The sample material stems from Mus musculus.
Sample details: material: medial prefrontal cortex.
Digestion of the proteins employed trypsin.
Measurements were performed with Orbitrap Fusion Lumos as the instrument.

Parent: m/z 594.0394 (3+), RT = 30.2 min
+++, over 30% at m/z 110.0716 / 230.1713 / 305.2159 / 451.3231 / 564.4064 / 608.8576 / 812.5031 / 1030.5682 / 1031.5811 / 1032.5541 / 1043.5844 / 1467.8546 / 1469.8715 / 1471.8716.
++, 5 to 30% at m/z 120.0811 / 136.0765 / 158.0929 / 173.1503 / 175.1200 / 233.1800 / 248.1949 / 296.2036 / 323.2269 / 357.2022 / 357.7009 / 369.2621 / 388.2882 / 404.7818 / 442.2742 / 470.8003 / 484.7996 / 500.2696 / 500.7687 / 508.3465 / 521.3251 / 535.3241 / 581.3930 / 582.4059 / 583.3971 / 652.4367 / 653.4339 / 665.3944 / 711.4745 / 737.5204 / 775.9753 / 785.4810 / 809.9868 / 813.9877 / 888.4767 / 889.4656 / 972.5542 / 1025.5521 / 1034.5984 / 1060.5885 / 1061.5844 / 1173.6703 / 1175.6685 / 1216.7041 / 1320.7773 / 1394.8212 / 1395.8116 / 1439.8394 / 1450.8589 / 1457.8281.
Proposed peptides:
#1 (tmtpro)-K(tmtpro)AC(cam)TFIK(tmtpro), 0.99
Mods: a TMTpro tag on the N-terminus, a TMTpro tag on K1, carbamidomethylation on C3 and a TMTpro tag on K7; Monoisotopic mass: 1779.0898 Da; Explained intensity: 26%; Cleavages seen: 6 of 6; Taxon: Mus musculus; Measured neutral mass: 1779.096 Da
Assignments:
120.0811,Imm-F
305.2159,cleaved tag
369.2621,b1++
404.7818,b2++
451.3231,y1
484.7996,b3++
535.3241,b4++
564.4064,y2
608.8576,b5++
665.3944,b6++
711.4745,y3
737.5204,b1
972.5542,y5
1043.5844,y6
1216.7041,b5